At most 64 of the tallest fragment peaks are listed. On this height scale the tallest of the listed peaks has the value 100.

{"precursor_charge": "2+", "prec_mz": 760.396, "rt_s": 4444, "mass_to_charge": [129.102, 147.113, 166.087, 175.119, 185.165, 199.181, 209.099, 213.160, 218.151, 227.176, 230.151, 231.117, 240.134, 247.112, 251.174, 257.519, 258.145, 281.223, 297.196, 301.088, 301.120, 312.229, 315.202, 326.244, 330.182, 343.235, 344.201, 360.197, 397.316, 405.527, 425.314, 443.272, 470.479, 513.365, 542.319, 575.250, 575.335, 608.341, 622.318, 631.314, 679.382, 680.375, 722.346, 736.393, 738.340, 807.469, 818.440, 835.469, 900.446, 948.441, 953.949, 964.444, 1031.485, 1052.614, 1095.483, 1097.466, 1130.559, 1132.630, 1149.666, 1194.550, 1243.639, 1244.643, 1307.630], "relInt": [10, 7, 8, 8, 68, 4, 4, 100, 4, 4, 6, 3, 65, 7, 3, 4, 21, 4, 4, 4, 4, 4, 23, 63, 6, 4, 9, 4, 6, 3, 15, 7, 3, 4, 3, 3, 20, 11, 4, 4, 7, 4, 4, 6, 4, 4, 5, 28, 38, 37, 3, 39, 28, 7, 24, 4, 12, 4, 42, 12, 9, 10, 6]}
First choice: VIIVMPETM(ox)SVER
Posterior probability: 0.50
Alternative assignments: VIIVM(ox)PETMSVER (prob. 0.45)
Neutral mass: 1518.777 Da
Interpreted peaks, taking the likeliest candidate: y1 +R at 175.119, y6 at 738.340, y8 +PE at 964.444, y9 +M at 1095.483, y10 +V at 1194.550, y11 +I at 1307.630, b2 +VI at 213.160, b3 +I at 326.244, b4 +V at 425.314, y8-CH4SO at 900.446, y9-CH4SO at 1031.485, y10-CH4SO at 1130.559, y11-CH4SO at 1243.639, a2 at 185.165, a4 at 397.316, internal IVM at 344.201, y11-CH4SO 13C at 1244.643

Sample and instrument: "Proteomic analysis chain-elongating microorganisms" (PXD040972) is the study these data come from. Sample details: organism: Clostridium kluyveri-dominated enrichment culture; material: cell pellet; medium: mineral medium. The proteins were cleaved with trypsin. Instrument = Q Exactive; fragmentation = HCD.